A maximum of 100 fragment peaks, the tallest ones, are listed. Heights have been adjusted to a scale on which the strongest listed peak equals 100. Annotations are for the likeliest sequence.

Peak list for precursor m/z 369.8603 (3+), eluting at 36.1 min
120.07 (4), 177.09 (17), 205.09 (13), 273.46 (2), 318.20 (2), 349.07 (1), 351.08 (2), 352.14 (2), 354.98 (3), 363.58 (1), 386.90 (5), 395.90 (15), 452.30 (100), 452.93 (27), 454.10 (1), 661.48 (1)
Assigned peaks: 661.48 y6, 395.90 y7++, 452.30 y8++, 351.08 y9+++, 205.09 b2, 318.20 b3, 386.90 y7-H2O++, 177.09 a2, 120.07 Imm-F
Leading candidate: GFLEDGDKVK (90%)
Modified residues: none
Monoisotopic mass: 1106.5608 Da
Share of listed intensity explained: 81%
Cleavages seen: 4 of 9
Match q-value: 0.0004
From protein: Translation initiation factor IF-3 (infC, Q8AAP1)
Measured neutral mass: 1106.559 Da
Order not shown by the fragments: D5-K10

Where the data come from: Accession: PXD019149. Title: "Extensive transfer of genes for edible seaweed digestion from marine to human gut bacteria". This one is from Bacteroides thetaiotaomicron. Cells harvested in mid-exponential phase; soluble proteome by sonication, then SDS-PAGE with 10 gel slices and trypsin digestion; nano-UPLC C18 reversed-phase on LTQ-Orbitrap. Conditions of this sample: strain: 3731. Protease: trypsin. For these measurements the instrument was LTQ Orbitrap Classic and fragmentation was done by CID. Fragment tolerance: 0.5 m/z.